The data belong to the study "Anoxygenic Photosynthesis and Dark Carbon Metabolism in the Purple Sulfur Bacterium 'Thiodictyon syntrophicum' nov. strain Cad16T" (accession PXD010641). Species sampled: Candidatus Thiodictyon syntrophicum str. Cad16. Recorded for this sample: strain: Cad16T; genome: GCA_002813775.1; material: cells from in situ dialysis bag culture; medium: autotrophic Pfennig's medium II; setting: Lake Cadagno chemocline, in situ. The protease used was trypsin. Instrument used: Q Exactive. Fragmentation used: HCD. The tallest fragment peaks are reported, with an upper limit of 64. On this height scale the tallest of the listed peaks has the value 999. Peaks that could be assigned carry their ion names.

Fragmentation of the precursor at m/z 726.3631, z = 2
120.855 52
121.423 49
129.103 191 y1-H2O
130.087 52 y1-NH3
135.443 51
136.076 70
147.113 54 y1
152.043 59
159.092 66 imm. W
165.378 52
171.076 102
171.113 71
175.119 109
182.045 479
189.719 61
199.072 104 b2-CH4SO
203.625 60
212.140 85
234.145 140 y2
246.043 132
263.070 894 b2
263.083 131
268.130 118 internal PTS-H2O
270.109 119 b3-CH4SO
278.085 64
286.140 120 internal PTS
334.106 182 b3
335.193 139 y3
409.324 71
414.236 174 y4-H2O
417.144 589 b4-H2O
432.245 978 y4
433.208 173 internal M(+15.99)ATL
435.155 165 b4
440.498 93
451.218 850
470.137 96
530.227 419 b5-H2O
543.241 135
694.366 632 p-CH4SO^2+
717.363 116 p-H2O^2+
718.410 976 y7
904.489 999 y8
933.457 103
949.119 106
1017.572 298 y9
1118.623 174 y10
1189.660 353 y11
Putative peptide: DM(+15.99)ATLWGTKPTSK, 99%
Monoisotopic mass: 1450.7126 Da
Explained intensity: 73%
Source protein: Sulfurtransferase (THSYN_22565, A0A2K8UD37)
Location: 71-83
Taxon: Candidatus Thiodictyon
Observed mass: 1450.712 Da
Order not shown by the fragments: D1-M2, G7-K9